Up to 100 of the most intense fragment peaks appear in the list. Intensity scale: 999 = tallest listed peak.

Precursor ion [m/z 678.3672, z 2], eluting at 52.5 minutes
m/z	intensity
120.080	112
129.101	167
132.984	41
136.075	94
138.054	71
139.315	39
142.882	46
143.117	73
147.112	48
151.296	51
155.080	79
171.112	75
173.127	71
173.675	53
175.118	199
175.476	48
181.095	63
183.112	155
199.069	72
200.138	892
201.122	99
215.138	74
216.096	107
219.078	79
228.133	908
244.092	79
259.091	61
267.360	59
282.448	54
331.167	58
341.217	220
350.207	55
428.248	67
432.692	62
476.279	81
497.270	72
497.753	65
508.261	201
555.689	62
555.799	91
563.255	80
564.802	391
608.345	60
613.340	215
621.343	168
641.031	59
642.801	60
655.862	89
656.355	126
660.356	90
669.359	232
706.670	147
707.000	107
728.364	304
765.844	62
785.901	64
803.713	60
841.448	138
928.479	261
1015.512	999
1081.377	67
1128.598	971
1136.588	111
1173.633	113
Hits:
#1 (+57.02)-GLLSSLDHTSIR (confidence 85%)
Modifications: carbamidomethylation on the N-terminus
Elemental formula: C57H98N18O20
Intensity explained: 67%
Cleavages seen: 9 of 11
Protein: Cytochrome c1, heme protein, mitochondrial (CYC1, P08574)
Protein positions: 100-111
Organism: Homo sapiens
Neutral mass: 1354.720 Da
Peak assignments: 175.12 -> y1, 476.28 -> y4, 613.34 -> y5, 728.36 -> y6, 841.45 -> y7, 928.48 -> y8, 1015.51 -> y9, 508.26 -> y9(2+), 1128.60 -> y10, 564.80 -> y10(2+), 621.34 -> y11(2+), 228.13 -> b2, 341.22 -> b3, 428.25 -> b4, 555.80 -> y10-H2O(2+), 497.27 -> b5-H2O, 200.14 -> a2, 669.36 -> precursor-H2O(2+), 173.13 -> int(LS-CO), 183.11 -> int(LS-H2O), 201.12 -> int(LS)

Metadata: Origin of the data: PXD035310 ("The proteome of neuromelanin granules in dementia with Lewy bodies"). The sample derives from Homo sapiens. The digesting enzyme was trypsin. Instrument used: Orbitrap Fusion Lumos. Fragmentation used: HCD.